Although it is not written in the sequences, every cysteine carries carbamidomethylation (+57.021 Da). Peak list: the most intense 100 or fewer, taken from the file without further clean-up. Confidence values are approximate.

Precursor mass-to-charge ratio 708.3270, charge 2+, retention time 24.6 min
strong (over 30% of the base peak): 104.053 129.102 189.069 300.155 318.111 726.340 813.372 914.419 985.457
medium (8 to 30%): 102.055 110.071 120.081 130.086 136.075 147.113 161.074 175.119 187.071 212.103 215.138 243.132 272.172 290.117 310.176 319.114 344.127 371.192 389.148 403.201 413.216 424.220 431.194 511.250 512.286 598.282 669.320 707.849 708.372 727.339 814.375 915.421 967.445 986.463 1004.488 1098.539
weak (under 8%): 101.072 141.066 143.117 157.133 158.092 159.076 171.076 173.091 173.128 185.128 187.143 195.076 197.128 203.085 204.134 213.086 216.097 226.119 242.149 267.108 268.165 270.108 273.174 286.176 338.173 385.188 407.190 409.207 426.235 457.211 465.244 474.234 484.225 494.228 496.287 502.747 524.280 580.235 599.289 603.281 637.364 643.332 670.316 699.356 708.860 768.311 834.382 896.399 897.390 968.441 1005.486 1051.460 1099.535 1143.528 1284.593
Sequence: MGELATSGASSNYK - very high, 99%
Calculated mass: 1414.6398 Da
Mass error: -0.3 ppm
Share of listed intensity explained: 72%
Backbone bonds with an ion: 13 of 13
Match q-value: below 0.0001
Protein: Heat shock protein Hsp70 (HSP70F, B7GE61)
Location: 48-61
Order not fixed by the main ion series: none
Fragment ions: 318.11 is b3 | 914.42 is y9 | 189.07 is b2 | 985.46 is y10 | 813.37 is y8 | 300.16 is GEL internal | 726.34 is y7 | 104.05 is M immonium | 129.10 is y1-18 | 598.28 is y5 | 187.07 is GE internal | 915.42 is y9 iso1 | 986.46 is y10 iso1 | 511.25 is y4 | 102.06 is E immonium | 424.22 is y3 | 1098.54 is y11 | 136.08 is Y immonium | 814.38 is y8 iso1 | 147.11 is y1 | 967.45 is y10-18 | 431.19 is b4 | 371.19 is GELA internal | 243.13 is EL internal | 290.12 is a3 | 310.18 is y2 | 727.34 is y7 iso1 | 161.07 is a2 | 215.14 is EL-28 internal | 403.20 is a4 | 669.32 is y6 | 319.11 is b3 iso1 | 130.09 is y1-17 | 484.23 is b5-18 | 185.13 is LA internal | 968.44 is y10-18 iso1 | 157.13 is LA-28 internal | 159.08 is AS internal | 407.19 is y8(2+) | 1099.54 is y11 iso1 | 1284.59 is y13 | 173.09 is AT internal | 216.10 is SGA internal | 897.39 is y9-17 | 599.29 is y5 iso1 | 494.23 is y4-17 | 268.17 is LAT-18 internal | 603.28 is b6 | 286.18 is LAT internal | 141.07 is AS-18 internal

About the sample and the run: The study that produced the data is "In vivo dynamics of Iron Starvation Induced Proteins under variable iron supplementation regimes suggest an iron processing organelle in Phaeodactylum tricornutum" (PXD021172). Sample organism: Phaeodactylum tricornutum. Proteins were digested with trypsin. MS/MS acquired on Q Exactive Plus.